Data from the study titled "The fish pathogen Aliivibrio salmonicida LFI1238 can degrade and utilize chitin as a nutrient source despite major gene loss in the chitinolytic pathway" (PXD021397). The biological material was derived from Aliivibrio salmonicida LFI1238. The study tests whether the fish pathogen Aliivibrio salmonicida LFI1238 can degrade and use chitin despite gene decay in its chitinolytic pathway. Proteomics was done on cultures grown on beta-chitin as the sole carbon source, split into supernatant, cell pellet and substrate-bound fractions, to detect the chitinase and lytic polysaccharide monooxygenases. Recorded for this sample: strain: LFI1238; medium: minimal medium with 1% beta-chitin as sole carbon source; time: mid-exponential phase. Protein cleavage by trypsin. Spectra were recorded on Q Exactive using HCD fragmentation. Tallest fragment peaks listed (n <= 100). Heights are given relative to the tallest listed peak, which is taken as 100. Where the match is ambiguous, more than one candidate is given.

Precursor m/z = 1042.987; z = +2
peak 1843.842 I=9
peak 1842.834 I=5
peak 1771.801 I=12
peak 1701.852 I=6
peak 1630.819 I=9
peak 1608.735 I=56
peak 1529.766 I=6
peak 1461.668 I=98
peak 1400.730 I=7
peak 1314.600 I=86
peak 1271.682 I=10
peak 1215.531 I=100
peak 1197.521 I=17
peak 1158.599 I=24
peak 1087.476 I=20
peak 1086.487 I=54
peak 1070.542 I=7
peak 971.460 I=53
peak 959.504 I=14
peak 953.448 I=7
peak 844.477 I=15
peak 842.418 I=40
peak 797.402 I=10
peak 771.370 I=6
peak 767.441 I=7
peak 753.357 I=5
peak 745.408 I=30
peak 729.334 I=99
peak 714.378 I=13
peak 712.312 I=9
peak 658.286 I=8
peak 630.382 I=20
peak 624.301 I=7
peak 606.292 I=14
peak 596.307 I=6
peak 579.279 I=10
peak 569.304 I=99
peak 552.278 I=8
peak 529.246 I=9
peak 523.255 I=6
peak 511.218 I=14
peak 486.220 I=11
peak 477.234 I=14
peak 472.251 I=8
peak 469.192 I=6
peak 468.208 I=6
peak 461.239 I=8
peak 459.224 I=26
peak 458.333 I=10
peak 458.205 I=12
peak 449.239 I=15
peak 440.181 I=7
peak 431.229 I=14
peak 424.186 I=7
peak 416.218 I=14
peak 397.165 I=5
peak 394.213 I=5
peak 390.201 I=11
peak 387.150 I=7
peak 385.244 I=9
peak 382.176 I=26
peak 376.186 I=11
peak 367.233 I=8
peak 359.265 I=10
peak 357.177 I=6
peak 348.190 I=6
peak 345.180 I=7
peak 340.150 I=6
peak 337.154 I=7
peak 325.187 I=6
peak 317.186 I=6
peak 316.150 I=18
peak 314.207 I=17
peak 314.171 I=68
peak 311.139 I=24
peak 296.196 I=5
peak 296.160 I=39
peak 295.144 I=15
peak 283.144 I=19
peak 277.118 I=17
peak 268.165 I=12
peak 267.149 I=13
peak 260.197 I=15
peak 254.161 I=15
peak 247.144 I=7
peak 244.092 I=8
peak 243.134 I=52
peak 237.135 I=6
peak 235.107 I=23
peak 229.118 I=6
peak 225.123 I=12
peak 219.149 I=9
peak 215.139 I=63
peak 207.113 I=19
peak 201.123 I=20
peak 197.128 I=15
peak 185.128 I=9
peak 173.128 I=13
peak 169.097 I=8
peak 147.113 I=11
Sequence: EIAYFFVEDEIC(+57.02)PRPAE
How sure: 99%
Alternatives: n/a
Theoretical neutral mass: 2083.9561 Da
Intensity explained: 73%
Bond coverage: 13 of 16
Species: Aliivibrio salmonicida
Neutral mass: 2083.959 Da
Order not shown by the fragments: E1-I2, P15-E17
Labelled peaks:
316.15	y3
472.25	y4
569.30	y5
729.33	y6
842.42	y7
971.46	y8
1086.49	y9
1215.53	y10
1314.60	y11
1461.67	y12
1608.74	y13
1771.80	y14
1842.83	y15
243.13	b2
314.17	b3
477.23	b4
624.30	b5
771.37	b6
552.28	y5-NH3
712.31	y6-NH3
953.45	y8-H2O
1197.52	y10-H2O
225.12	b2-H2O
296.16	b3-H2O
459.22	b4-H2O
606.29	b5-H2O
753.36	b6-H2O
215.14	a2
449.24	a4
596.31	a5
169.10	PA internal
185.13	IA internal
201.12	VE-CO internal
207.11	AY-CO internal
219.15	FV-CO internal
229.12	VE internal
235.11	AY internal
247.14	FV internal
254.16	PR internal
267.15	FF-CO internal
283.14	YF-CO internal
295.14	FF internal
311.14	YF internal
348.19	IAY internal
376.19	FVE internal
382.18	AYF internal
394.21	FFV internal
458.21	YFF internal
523.26	FFVE internal
529.25	AYFF internal
1843.84	y15 iso1